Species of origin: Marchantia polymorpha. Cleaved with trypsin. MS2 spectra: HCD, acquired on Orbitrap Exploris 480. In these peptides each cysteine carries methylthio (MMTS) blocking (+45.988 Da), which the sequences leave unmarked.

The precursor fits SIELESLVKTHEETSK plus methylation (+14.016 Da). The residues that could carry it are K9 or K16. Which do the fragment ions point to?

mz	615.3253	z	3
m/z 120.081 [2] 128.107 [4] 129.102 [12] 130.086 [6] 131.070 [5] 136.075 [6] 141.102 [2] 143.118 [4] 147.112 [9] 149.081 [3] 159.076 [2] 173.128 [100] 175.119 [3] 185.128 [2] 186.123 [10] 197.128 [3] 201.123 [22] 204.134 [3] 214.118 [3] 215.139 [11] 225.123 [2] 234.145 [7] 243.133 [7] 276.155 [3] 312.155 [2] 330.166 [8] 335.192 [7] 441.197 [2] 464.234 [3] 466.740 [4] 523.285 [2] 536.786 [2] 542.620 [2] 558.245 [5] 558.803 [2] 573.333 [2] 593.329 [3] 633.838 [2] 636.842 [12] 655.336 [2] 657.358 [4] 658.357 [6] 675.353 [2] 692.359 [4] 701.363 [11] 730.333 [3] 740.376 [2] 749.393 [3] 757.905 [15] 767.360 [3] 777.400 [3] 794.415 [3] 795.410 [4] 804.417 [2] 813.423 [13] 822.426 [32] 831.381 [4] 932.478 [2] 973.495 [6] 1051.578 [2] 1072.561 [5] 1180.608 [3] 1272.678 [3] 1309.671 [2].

Modification at K9 explains y1 at 147.112, y2 at 234.145 and y3 at 335.192; modification at K16 does not. SIELESLVK[Methyl]THEETSK, modified at K9.

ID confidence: 0.90
Matched peaks:
ion	m/z
y1-H2O	129.102
y1-NH3	130.086
y1	147.112
a2	173.128
b2	201.123
int(IE-CO)	215.139
int(IE-H2O)	225.123
y2	234.145
int(IE)	243.133
b3-H2O	312.155
b3	330.166
y3	335.192
y4	464.234
y9++	536.786
y10++	593.329
y11++	636.842
y12-H2O++	692.359
y12++	701.363
y6	730.333
y13-NH3++	749.393
y13++	757.905
y14-H2O++	813.423
y14++	822.426
y7	831.381
y8	973.495
y9	1072.561
y11	1272.678